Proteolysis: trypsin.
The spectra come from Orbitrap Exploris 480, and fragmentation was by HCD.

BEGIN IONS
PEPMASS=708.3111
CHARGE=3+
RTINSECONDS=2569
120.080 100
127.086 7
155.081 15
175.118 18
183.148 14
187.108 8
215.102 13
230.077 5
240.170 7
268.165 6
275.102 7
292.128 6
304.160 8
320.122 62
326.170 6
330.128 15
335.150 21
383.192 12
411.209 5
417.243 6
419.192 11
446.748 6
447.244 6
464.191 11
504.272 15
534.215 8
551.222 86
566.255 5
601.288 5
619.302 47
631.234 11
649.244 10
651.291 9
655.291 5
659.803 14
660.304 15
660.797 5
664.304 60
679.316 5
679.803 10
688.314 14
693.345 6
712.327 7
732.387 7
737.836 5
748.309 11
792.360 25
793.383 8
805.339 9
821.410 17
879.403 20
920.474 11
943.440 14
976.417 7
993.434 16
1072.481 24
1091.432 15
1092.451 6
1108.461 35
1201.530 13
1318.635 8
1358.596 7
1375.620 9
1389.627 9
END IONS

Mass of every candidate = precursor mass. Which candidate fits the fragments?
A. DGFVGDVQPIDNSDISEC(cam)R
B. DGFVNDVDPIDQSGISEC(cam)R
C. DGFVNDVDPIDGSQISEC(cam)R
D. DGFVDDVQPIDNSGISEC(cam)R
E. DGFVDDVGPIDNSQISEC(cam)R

E = DGFVDDVGPIDNSQISEC(cam)R. Matching b and y ions: 7 for A, 8 for B, 10 for C, 13 for D and 18 for E.

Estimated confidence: 90%
Fragment annotation: 120.080 imm F; 551.222 y4; 320.122 b3; 664.304 y5; 1108.461 y9; 792.360 y6; 335.150 y2; 879.403 y7; 175.118 y1; 993.434 y8; 330.128 internal VDD; 155.081 internal GP; 1091.432 y9-NH3; 660.304 y11++ isotope; 688.314 y12++; 659.803 y11++; 215.102 internal VD; 383.192 internal GPID; 748.309 b7; 419.192 b4; 464.191 y3; 631.234 b6-H2O; 679.803 y12-NH3++; 649.244 b6; 805.339 b8; 1375.620 y12; 651.291 y11-NH3++; 187.108 internal VD-CO; 534.215 b5; 127.086 internal GP-CO; 1358.596 y12-NH3; 976.417 y8-NH3; 292.128 a3; 326.170 internal PID; 268.165 internal GPI; 230.077 internal DN; 737.836 y13++; 679.316 y12-H2O++